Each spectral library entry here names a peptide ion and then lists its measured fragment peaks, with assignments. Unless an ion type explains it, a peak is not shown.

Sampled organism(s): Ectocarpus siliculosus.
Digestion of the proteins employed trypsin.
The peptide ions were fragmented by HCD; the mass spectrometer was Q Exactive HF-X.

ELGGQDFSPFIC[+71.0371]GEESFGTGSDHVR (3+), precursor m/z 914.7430
| 215.139 | 84.5 | (a2);
| 217.133 | 14.3 | (int PF-CO);
| 225.123 | 31.9 | (b2-H2O);
| 243.109 | 26.0 | (int GGQ);
| 243.135 | 15.8 | (b2);
| 244.093 | 14.2 | (int QD);
| 245.128 | 29.6 | (int PF);
| 282.145 | 13.5 | (b3-H2O);
| 332.161 | 27.9 | (int FSP);
| 339.165 | 16.5 | (b4-H2O);
| 356.192 | 21.2 | (int LGGQ);
| 358.135 | 24.5 | (int GGQD);
| 358.212 | 12.8 | (int PFI);
| 361.116 | 18.9 | (int C[+71.0371]GE);
| 411.246 | 38.0 | (y3);
| 467.224 | 19.9 | (b5-H2O);
| 532.258 | 12.1 | (int PFIC[+71.0371]);
| 582.249 | 36.1 | (b6-H2O);
| 670.326 | 36.2 | (y6);
| 771.373 | 24.1 | (y7);
| 776.324 | 35.8 | (y14 2+);
| 816.344 | 15.2 | (b8-H2O);
| 828.394 | 85.7 | (y8);
| 832.867 | 19.0 | (y15 2+);
| 834.362 | 13.9 | (b8);
| 906.411 | 12.4 | (y16 2+);
| 945.923 | 12.9 | (y17-H2O 2+);
| 954.931 | 100.0 | (y17 2+);
| 975.461 | 42.0 | (y9);
| 998.446 | 44.4 | (y18 2+);
| 1062.496 | 53.0 | (y10);
| 1071.982 | 18.8 | (y19 2+);
| 1129.499 | 16.1 | (y20 2+);
| 1250.554 | 14.1 | (y23 2+);
| 1320.578 | 15.9 | (y12);
| 1377.600 | 56.5 | (y13);
| 1664.730 | 14.3 | (y15)
Chance of being right: 90%

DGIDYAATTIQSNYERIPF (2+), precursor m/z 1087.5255
| 201.124 | 13.0 | (int ID-CO);
| 229.118 | 14.2 | (int ID);
| 258.144 | 15.4 | (a3);
| 263.139 | 100.0 | (y2);
| 278.113 | 14.6 | (int NY);
| 286.140 | 23.0 | (b3);
| 350.134 | 19.4 | (int DYA);
| 401.168 | 34.0 | (b4);
| 532.318 | 18.6 | (y4);
| 564.227 | 15.0 | (b5);
| 635.264 | 22.1 | (b6);
| 706.306 | 18.3 | (b7);
| 789.345 | 14.3 | (b8-H2O);
| 891.418 | 21.2 | (b16-NH3 2+);
| 992.478 | 13.5 | (y17-H2O 2+);
| 1025.500 | 46.5 | (y8);
| 1153.564 | 52.3 | (y9);
| 1266.647 | 38.4 | (y10);
| 1367.695 | 52.1 | (y11);
| 1468.742 | 48.8 | (y12);
| 1539.787 | 42.1 | (y13);
| 1610.812 | 33.0 | (y14);
| 1798.823 | 15.2 | (b16);
| 1911.876 | 19.1 | (b17)
Chance of being right: 99%

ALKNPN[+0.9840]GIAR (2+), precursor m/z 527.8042
| 84.082 | 20.9 | (K-NH3 immonium);
| 86.097 | 92.2 | (L/I immonium);
| 157.134 | 28.8 | (a2);
| 175.119 | 49.2 | (y1);
| 185.129 | 11.4 | (b2);
| 313.225 | 6.2 | (b3);
| 314.674 | 7.7 | (y6 2+);
| 410.241 | 7.6 | (b4-NH3);
| 416.262 | 32.2 | (y4);
| 427.271 | 27.2 | (b4);
| 435.743 | 26.8 | (y8 2+);
| 519.291 | 7.3 | (p-NH3 2+);
| 531.289 | 35.5 | (y5);
| 628.342 | 100.0 | (y6);
| 742.384 | 29.1 | (y7);
| 870.482 | 12.2 | (y8)
Chance of being right: 99%

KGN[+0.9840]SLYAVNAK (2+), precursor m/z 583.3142
| 84.081 | 81.8 | (K-NH3 immonium);
| 86.097 | 31.5 | (L/I immonium);
| 87.056 | 8.4 | (N immonium);
| 101.108 | 10.2 | (a1);
| 129.103 | 100.0 | (y1-H2O);
| 130.087 | 18.7 | (y1-NH3);
| 136.076 | 16.7 | (Y immonium);
| 147.113 | 41.4 | (y1);
| 169.098 | 7.2 | (b2-NH3);
| 173.056 | 8.4 | (int GN[+0.9840]);
| 186.124 | 10.3 | (b2);
| 218.150 | 23.0 | (y2);
| 283.141 | 8.1 | (b3-H2O);
| 284.126 | 6.3 | (b3-NH3);
| 301.152 | 53.0 | (b3);
| 315.165 | 11.9 | (y3-NH3);
| 332.193 | 32.3 | (y3);
| 431.263 | 12.2 | (y4);
| 435.226 | 5.6 | (int SLYA);
| 502.301 | 11.9 | (y5);
| 574.797 | 23.6 | (p-NH3 2+);
| 664.330 | 7.9 | (b6);
| 665.362 | 11.0 | (y6);
| 778.450 | 5.9 | (y7);
| 834.432 | 16.7 | (b8);
| 865.478 | 32.8 | (y8);
| 948.484 | 5.7 | (b9);
| 980.510 | 11.9 | (y9);
| 1019.508 | 5.3 | (b10);
| 1037.526 | 29.5 | (y10)
Chance of being right: 99%

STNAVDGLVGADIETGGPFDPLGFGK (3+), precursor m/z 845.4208
| 186.087 | 11.8 | (int NA);
| 186.124 | 46.3 | (y2-H2O);
| 201.123 | 19.3 | (int DI-CO);
| 204.135 | 39.8 | (y2);
| 213.088 | 8.4 | (int DP);
| 215.140 | 15.0 | (int IE-CO);
| 228.135 | 8.9 | (int VGA);
| 229.119 | 11.8 | (int DI);
| 243.135 | 8.5 | (int IE);
| 244.093 | 12.8 | (int GAD);
| 286.140 | 12.9 | (int AVD);
| 303.130 | 10.0 | (b3);
| 343.160 | 21.1 | (int AVDG);
| 351.204 | 9.8 | (y3);
| 360.155 | 15.6 | (int PFD);
| 374.167 | 36.6 | (b4);
| 408.226 | 26.8 | (y4);
| 417.177 | 11.4 | (int GPFD);
| 473.236 | 15.4 | (b5);
| 489.258 | 21.3 | (y9 2+);
| 588.268 | 9.9 | (b6);
| 618.362 | 100.0 | (y6);
| 733.387 | 25.8 | (y7);
| 740.358 | 8.5 | (b8-H2O);
| 758.369 | 21.3 | (b8);
| 839.420 | 10.2 | (y17 2+);
| 857.444 | 19.8 | (b9);
| 977.512 | 41.6 | (y9);
| 1034.533 | 34.2 | (y10);
| 1091.554 | 41.6 | (y11);
| 1100.520 | 14.4 | (b12);
| 1192.609 | 35.8 | (y12);
| 1303.622 | 10.6 | (y13-H2O);
| 1321.641 | 17.1 | (y13)
Chance of being right: 99%